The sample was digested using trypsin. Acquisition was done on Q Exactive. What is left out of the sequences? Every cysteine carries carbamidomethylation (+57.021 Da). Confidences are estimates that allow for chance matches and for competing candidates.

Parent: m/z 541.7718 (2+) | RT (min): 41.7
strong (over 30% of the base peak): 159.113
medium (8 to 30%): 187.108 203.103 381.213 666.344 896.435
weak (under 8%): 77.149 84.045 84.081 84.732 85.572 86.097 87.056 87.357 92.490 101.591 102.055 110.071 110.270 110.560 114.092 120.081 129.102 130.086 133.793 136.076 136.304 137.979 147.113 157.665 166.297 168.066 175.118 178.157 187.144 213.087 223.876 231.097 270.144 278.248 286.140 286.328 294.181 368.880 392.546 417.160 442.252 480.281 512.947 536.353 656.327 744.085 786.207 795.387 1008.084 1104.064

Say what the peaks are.
84.045 [Imm-E-H2O]; 84.081 [Imm-K-NH3]; 102.055 [Imm-E]; 120.081 [Imm-F]; 129.102 [y1-H2O]; 130.086 [y1-NH3]; 147.113 [y1]; 159.113 [a2]; 187.108 [b2]; 203.103 [TE-CO internal]; 213.087 [TE-H2O internal]; 231.097 [TE internal]; 270.144 [b3-H2O]; 286.140 [GEV internal]; 294.181 [y2]; 381.213 [y3]; 417.160 [TEGE internal]; 480.281 [y4]; 666.344 [y6]; 795.387 [y7]; 896.435 [y8]

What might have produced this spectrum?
{"SVTEGEVSFK": 0.99}

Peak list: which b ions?
b2.

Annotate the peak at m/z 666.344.
m/z 666.344 represents y6, namely the last 6 residues (GEVSFK), charge 1+.

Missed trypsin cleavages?
No, none.